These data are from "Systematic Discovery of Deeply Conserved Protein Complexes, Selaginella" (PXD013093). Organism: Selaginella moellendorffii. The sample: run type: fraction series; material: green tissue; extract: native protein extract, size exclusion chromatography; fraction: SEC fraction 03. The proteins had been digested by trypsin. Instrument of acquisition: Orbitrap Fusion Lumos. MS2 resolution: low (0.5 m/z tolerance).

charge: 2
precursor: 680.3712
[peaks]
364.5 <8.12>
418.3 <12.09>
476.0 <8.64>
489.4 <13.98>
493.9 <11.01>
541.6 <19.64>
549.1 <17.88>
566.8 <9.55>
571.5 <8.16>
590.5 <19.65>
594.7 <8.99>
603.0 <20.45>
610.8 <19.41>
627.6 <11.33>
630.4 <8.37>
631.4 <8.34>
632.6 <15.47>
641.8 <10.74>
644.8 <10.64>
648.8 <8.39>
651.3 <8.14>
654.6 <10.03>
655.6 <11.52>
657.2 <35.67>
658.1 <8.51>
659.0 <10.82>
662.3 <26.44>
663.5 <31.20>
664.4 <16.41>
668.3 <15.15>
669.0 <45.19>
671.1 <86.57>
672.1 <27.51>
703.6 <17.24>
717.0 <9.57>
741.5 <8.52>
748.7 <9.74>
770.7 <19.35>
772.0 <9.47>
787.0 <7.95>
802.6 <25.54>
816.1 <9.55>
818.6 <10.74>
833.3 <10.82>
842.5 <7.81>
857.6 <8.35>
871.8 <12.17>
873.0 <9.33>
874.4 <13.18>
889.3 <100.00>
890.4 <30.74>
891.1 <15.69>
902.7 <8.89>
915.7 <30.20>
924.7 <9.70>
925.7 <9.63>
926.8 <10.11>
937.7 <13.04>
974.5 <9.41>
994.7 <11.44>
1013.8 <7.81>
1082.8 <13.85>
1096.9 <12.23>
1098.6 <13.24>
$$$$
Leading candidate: DLTEVVLTAAAEK
How sure: almost certain, 99%
Close rivals: none in contention
Modifications: none
Calculated monoisotopic mass: 1358.7293 Da
Error: -1.1 ppm
Cleavages seen: 5 of 12
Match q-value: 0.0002
From protein: CDP-diacylglycerol--inositol 3-phosphatidyltransferase (SELMODRAFT_411677, D8RIP2)
Organism: Selaginella moellendorffii
Order taken from the database: D1-V5, A10-K13
Ions assigned: 418.3 -> y4, 489.4 -> y5, 590.5 -> y6, 657.2 -> b6, 658.1 -> b6 13C, 671.1 -> precursor-H2O^2, 703.6 -> y7, 770.7 -> b7, 802.6 -> y8, 871.8 -> b8, 924.7 -> b9-H2O